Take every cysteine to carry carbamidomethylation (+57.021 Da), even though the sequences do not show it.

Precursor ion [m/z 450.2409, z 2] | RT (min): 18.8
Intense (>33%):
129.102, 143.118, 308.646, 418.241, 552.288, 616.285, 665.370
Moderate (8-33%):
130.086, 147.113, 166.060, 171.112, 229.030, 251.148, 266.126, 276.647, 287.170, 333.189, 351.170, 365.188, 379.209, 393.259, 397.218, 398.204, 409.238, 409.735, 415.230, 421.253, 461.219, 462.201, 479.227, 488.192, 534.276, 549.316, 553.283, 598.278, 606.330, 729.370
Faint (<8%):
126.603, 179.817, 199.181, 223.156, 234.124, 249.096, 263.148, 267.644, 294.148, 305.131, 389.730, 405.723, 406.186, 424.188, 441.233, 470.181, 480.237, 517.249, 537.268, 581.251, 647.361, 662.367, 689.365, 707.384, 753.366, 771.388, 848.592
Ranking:
  GLIHQGM[Oxidation]K, 99%
PTMs: oxidation on M7
Formula: C38H66N12O11S
Error: -2.5 ppm
Backbone bonds with an ion: 6 of 7
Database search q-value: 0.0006
Measured neutral mass: 898.467 Da
Assignments:
- 143.118: a2+
- 616.285: y5+
- 552.288: y5-CH4SO+
- 308.646: y5++
- 418.241: precursor-CH4SO++
- 129.102: y1-H2O+
- 665.370: y6-CH4SO+
- 729.370: y6+
- 333.189: y6-CH4SO++
- 479.227: y4+
- 171.112: b2+
- 415.230: y4-CH4SO+
- 365.188: y6++
- 351.170: y3+
- 147.113: y1+
- 276.647: y5-CH4SO++
- 266.126: int HQ
- 421.253: b4+
- 251.148: int IH
- 462.201: y4-NH3+
- 393.259: a4+
- 130.086: y1-NH3+
- 379.209: int IHQ
- 287.170: y3-CH4SO+
- 606.330: b6+
- 461.219: y4-H2O+
- 549.316: b5+
- 223.156: int IH-CO
- 294.148: y2+
- 470.181: int HQGM[Oxidation]
- 753.366: b7+
- 441.233: precursor-H2O++

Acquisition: The material is from Homo sapiens. Conditions of this sample: material: frontal cortex; clinical group: Alzheimer's disease. Digested with trypsin. Fragmentation by HCD; spectra measured on Orbitrap Eclipse.